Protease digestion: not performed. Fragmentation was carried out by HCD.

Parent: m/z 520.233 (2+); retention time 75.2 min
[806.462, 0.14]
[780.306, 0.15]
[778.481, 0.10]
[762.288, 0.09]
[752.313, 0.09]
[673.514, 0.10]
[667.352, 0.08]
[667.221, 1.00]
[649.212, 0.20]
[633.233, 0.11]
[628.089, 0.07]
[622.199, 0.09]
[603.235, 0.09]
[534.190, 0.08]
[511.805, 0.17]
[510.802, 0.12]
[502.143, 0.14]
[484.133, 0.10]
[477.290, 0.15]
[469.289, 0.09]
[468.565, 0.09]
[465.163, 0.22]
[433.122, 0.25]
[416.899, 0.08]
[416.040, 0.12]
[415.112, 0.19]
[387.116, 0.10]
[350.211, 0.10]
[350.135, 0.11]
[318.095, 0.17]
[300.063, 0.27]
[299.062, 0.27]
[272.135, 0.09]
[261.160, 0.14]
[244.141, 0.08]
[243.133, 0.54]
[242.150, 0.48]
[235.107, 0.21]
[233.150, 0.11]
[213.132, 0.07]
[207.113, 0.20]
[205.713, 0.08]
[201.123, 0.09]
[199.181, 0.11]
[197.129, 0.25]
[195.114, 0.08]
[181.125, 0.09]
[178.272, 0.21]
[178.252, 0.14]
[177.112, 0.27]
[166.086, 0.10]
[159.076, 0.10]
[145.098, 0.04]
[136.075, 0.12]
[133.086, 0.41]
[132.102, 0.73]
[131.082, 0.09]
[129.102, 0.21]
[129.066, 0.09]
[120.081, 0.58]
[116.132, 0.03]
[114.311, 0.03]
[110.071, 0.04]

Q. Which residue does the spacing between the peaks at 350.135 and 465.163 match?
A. gap=115.028; residue=aspartate (D); residue mass=115.027

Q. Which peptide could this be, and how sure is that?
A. FSDDSDLQL
Chance of being right: 99%
Other possibilities: none close

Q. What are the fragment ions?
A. 132.102 -> y1+; 235.107 -> b2+; 350.135 -> b3+; 465.163 -> b4+; 667.221 -> b6+; 780.306 -> b7+; 242.150 -> y2-H2O+; 243.133 -> y2-NH3+; 649.212 -> b6-H2O+; 762.288 -> b7-H2O+; 207.113 -> a2+; 752.313 -> a7+; 318.095 -> internal SDD; 433.122 -> internal DDSD; 120.081 -> imm. F